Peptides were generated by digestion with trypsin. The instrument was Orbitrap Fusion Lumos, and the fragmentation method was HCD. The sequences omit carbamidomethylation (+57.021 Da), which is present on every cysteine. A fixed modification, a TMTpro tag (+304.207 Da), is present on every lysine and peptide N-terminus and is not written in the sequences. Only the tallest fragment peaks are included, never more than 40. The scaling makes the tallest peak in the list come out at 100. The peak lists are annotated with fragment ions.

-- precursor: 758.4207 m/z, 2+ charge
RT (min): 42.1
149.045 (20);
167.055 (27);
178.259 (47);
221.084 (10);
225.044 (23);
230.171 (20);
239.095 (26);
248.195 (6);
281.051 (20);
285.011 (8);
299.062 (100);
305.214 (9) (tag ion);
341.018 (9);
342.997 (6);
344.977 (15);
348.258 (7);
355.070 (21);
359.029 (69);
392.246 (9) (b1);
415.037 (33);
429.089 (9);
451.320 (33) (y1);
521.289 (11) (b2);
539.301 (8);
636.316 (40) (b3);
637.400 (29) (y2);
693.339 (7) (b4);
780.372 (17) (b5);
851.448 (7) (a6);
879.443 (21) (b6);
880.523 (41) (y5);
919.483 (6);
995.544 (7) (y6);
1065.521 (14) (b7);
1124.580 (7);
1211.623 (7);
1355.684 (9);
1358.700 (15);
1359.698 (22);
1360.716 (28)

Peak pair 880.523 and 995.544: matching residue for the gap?
A difference of 115.021 is observed; it matches asparagine (N) with deamidation, residue mass 115.027.

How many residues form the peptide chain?
Peptide length = 8 residues.

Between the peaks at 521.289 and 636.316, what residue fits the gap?
A residue mass of 115.027, that of asparagine (N) with deamidation, matches the observed gap of 115.027.

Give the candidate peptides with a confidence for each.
{"SEN(+0.98)GSVWK": "99%"}